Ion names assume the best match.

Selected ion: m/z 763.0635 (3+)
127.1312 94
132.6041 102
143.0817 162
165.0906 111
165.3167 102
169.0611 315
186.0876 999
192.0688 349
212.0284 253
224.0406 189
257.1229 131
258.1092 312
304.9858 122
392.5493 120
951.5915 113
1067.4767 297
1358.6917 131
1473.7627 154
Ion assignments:
- b2-NH3, 169.0611
- b2, 186.0876
- b3, 257.1229
- y13, 1473.7627
Best hit: GQATITEIDGTVVEINEVRDK (confidence 60%)

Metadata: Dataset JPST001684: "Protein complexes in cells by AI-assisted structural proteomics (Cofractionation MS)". The sample material stems from Bacillus subtilis subsp. subtilis str. 168. Digestion protease: trypsin. Instrument for these spectra: Q Exactive.